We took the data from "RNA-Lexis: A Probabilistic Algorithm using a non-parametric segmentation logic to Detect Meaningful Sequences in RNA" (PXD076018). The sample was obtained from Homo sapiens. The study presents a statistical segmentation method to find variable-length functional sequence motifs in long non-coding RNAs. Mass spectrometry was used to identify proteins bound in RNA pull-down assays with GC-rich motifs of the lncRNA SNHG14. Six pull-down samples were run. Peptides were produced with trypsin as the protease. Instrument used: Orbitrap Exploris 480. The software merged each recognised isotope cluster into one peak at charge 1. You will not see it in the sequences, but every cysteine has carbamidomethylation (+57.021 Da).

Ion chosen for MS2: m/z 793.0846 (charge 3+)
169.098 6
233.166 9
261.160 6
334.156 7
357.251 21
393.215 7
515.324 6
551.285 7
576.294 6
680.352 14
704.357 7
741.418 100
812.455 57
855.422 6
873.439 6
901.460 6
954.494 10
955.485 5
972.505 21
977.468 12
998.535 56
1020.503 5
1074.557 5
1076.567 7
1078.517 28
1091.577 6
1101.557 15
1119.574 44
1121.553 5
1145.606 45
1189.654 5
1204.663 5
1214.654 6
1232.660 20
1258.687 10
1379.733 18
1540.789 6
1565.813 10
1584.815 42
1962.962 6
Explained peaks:
y3 +PLK 357.251
y5 +SA 515.324
y7 +PE 741.418
y8 +A 812.455
y9 +W 998.535
y10 +F 1145.606
y11 +I 1258.687
b7 873.439
b8 +V 972.505
b9 +F 1119.574
b10 +I 1232.660
b11 +F 1379.733
b12 +W 1565.813
b7-H2O 855.422
b8-H2O 954.494
b8-NH3 955.485
b9-H2O 1101.557
b9-H2O++ 551.285
b10-H2O 1214.654
a9 1091.577
a10 1204.663
AP internal 169.098
FI-CO internal 233.166
FI internal 261.160
FW internal 334.156
Assignment: ESKK[+43.0058]EDLVFIFWAPESAPLK (0.20) / ESK[+43.0058]KEDLVFIFWAPESAPLK (0.20)
The doubt is over which residue is modified.
Observed mass: 2376.232 Da